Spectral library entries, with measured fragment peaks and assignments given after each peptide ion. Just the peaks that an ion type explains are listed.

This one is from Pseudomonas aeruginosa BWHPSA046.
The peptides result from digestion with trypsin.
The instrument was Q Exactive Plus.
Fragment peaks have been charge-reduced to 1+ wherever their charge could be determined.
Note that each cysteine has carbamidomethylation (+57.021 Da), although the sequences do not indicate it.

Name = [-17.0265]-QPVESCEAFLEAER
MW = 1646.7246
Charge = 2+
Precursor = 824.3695
mass;rel. int.;label
120.081;115;imm. F
175.119;341;y1
181.097;75;a2
197.129;42;int PV
201.124;49;int VE-CO
209.092;104;b2
229.118;324;int VE
248.070;49;int SC
280.164;270;a3
290.080;78;int CE
298.142;97;int VES-H2O
304.162;148;y2
308.160;68;b3
316.152;101;int VES
359.100;63;int ESC-H2O
361.118;138;int CEA
375.199;626;y3
377.113;97;int ESC
409.209;69;y7-H2O^2+
437.203;262;b4
448.150;50;int SCEA
504.242;646;y4
506.227;113;b5-H2O
524.235;182;b5
617.327;594;y5
666.253;85;b6-H2O
764.394;791;y6
813.305;63;b7
835.432;745;y7
884.342;45;b8
964.475;654;y8
1124.502;483;y9
1211.538;1000;y10
1322.568;47;y11-H2O
How sure: 99%

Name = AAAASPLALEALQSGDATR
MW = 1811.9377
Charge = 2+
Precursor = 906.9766
mass;rel. int.;label
143.081;92;b2
159.077;56;int AS
175.119;91;y1
183.149;40;int PL-CO
201.087;53;int EA
211.144;56;int PL
212.102;42;int AAS-H2O
214.119;203;b3
230.113;85;int AAS
256.129;51;int ASP
282.182;95;int PLA
285.156;88;b4
301.152;75;int AAAS
327.167;97;int AASP
347.205;71;y3
354.178;82;b5-H2O
369.214;51;int ASPL
372.187;78;b5
395.266;51;int PLAL
519.252;54;y5
582.321;73;b7
595.347;55;int PLALEA
606.285;165;y6
721.383;128;y14^2+
734.341;174;y7
847.425;200;y8
918.465;303;y9
1160.588;291;y11
1231.623;346;y12
1344.717;63;y13
1441.761;1000;y14
1528.800;229;y15
How sure: 99%

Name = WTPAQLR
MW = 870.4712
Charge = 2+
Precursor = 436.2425
mass;rel. int.;label
70.066;256;imm. P
74.061;24;imm. T
84.045;58;imm. Q-NH3
86.097;607;imm. L/I
101.071;55;imm. Q
112.087;25;imm. R-NH3
158.093;24;y1-NH3
159.091;94;imm. W
175.119;169;y1
260.138;95;a2
288.135;34;b2
297.155;21;int PAQ
416.261;35;y3
487.296;61;y4
567.323;22;y5-NH3
584.351;1000;y5
685.399;34;y6
How sure: 99%